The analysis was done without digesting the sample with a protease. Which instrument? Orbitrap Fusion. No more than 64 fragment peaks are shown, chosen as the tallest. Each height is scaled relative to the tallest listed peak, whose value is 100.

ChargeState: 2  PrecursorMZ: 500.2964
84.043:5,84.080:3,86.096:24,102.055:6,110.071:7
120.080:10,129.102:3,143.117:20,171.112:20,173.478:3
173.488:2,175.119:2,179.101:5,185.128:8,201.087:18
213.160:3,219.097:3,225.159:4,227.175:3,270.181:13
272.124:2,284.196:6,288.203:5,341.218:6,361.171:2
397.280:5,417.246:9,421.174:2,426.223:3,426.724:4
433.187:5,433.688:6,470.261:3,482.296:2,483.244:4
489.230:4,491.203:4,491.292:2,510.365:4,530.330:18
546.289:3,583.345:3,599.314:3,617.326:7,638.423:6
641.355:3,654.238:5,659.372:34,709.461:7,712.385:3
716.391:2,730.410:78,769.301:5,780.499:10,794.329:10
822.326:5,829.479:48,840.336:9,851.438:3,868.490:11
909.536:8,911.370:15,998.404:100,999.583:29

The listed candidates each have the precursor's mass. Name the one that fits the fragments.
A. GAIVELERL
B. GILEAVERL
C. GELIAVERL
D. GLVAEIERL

D, i.e. GLVAEIERL.

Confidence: firm
Assignments: 730.410: y6 | 829.479: y7 | 659.372: y5 | 999.583: precursor | 86.096: immonium L/I | 143.117: a2 | 171.112: b2 | 530.330: y4 | 201.087: internal-AE | 270.181: b3 | 868.490: b8 | 417.246: y3 | 102.055: immonium E | 284.196: internal-LVA | 341.218: b4 | 288.203: y2 | 84.043: immonium E-H2O | 470.261: b5 | 583.345: b6 | 712.385: b7 | 213.160: internal-LV | 491.292: precursor-H2O++